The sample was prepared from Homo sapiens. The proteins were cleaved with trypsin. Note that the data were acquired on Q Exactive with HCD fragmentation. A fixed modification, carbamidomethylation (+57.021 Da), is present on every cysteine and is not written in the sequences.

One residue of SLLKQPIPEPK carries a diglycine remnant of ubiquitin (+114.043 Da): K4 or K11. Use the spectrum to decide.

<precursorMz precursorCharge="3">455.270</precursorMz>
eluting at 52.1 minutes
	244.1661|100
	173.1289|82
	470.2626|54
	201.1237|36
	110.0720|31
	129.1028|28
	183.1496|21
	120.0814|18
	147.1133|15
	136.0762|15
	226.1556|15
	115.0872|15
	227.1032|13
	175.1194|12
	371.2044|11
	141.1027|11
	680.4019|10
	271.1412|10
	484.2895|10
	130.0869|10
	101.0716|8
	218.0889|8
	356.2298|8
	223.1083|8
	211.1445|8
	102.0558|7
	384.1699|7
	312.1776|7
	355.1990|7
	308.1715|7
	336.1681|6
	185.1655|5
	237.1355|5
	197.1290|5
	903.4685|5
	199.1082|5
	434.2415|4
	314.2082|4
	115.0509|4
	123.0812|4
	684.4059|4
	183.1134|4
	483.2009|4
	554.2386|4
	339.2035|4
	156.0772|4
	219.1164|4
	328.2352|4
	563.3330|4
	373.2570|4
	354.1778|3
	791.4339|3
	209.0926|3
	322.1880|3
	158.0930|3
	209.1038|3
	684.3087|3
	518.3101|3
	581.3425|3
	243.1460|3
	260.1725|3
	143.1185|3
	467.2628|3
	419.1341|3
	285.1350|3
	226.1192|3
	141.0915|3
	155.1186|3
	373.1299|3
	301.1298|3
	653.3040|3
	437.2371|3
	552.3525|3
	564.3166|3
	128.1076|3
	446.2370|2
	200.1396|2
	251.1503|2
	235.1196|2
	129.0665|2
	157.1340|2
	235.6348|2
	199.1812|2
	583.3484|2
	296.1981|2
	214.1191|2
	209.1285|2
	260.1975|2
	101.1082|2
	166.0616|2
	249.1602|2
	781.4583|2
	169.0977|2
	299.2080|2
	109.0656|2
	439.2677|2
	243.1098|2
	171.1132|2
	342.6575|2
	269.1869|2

The site is K4, and the peptide is written SLLK(gg)QPIPEPK. Localization to K4 is in line with y1+ at 147.1133, y2+ at 244.1661 and y4+ at 470.2626; localization to K11 is not.

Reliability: secure, 99%
Interpreted peaks:
ion	m/z
y2+	244.1661
a2+	173.1289
y4+	470.2626
b2+	201.1237
y1-H2O+	129.1028
internal-PI-CO	183.1496
y1+	147.1133
y2-H2O+	226.1556
internal-PE	227.1032
internal-K(gg)Q	371.2044
y6+	680.4019
internal-LK(gg)Q	484.2895
y1-NH3+	130.0869
imm. Q	101.0716
internal-LK(gg)	356.2298
internal-PI	211.1445
imm. E	102.0558
y3-H2O+	355.1990
internal-PE-CO	199.1082
b3+	314.2082
b5+	684.4059
b2-H2O+	183.1134
internal-QPI	339.2035
internal-LK(gg)-CO	328.2352
y7-NH3+	791.4339
internal-PE-H2O	209.0926
internal-LK(gg)QP	581.3425
internal-QP	226.1192
y4++	235.6348
y5+	583.3484
b3-H2O+	296.1981
imm. K	101.1082
b6+	781.4583